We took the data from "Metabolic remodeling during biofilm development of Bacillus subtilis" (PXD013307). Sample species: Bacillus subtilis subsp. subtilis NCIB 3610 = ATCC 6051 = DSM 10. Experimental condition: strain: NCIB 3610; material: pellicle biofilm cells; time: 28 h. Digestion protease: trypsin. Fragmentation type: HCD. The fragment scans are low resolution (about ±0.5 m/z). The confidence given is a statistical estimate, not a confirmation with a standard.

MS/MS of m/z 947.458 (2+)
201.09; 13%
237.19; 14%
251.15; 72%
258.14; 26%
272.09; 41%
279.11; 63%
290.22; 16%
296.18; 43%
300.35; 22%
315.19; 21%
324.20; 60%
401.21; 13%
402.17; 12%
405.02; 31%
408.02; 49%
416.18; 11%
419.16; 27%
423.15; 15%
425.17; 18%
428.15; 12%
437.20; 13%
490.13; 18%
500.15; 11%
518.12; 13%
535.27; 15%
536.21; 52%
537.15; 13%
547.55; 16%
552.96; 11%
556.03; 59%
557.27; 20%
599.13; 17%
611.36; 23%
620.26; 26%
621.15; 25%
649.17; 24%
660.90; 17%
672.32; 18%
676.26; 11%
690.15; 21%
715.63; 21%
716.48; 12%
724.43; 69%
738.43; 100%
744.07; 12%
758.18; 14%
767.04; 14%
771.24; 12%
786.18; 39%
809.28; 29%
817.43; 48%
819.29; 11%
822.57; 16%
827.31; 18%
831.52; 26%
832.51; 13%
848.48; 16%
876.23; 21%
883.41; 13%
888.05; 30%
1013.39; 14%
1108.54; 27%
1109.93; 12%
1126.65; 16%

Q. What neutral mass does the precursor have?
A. Result 1892.901 Da; calc: (m/z − 1.00728) × 2.

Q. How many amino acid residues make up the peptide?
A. 16 amino acid residues.

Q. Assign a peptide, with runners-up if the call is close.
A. MFEQIHGGTHTVHWLT (prob. 0.99)

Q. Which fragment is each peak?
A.
251.15,a(2)
279.11,b(2)
401.21,y(3)-H2O
408.02,b(3)
419.16,y(3)
518.12,b(4)-H2O
536.21,b(4)
537.15,b(4) 13C
556.03,y(4)
649.17,b(5)
738.43,b(13)++
744.07,y(13)++
786.18,b(6)
1108.54,y(10)

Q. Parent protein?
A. Uncharacterized protein YhzB (yhzB, O31588), residues 192 to 207.

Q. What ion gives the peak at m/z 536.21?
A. The ion observed at m/z 536.21 is b(4). It represents the first 4 residues (MFEQ), charge 1+.